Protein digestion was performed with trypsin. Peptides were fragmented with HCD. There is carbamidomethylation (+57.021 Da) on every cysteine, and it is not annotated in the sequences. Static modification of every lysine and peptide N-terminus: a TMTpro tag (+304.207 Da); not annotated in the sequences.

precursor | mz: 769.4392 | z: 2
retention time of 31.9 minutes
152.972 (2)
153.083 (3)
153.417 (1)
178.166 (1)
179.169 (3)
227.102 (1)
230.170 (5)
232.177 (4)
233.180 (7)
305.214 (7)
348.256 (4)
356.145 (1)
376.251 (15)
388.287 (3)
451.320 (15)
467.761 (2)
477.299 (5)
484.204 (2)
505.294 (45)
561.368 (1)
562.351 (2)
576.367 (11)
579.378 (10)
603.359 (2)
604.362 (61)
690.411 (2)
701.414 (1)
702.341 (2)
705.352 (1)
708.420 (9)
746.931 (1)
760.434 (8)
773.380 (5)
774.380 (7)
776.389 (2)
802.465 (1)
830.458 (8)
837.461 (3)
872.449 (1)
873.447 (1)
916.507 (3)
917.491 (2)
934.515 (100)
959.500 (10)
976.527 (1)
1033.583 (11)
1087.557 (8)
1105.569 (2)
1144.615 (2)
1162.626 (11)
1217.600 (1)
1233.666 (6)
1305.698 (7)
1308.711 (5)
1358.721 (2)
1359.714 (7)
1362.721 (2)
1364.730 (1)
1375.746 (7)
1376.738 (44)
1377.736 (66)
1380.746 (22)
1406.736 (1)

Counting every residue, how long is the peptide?
A total of 8 residues.

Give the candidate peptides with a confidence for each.
AEVPEEQK
Est. probability: 0.99

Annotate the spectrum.
internal-PE 227.102 | tag ion 305.214 | a1 348.256 | internal-PEE 356.145 | b1 376.251 | y1 451.320 | y5^2+ 467.761 | a2 477.299 | internal-PEEQ 484.204 | b2 505.294 | y2-H2O 561.368 | y2-NH3 562.351 | a3 576.367 | y2 579.378 | b3 604.362 | y3-H2O 690.411 | b4 701.414 | y3 708.420 | prec-H2O^2+ 760.434 | a5 802.465 | b5 830.458 | y4 837.461 | y5-H2O 916.507 | y5-NH3 917.491 | y5 934.515 | b6 959.500 | y6 1033.583 | b7 1087.557 | y7-H2O 1144.615 | y7 1162.626

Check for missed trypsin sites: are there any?
Count: 0.

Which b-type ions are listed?
b1, b2, b3, b4, b5, b6 and b7.

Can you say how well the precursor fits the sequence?
The calculated m/z equals 769.4395; accordingly, the error equals -0.4 ppm.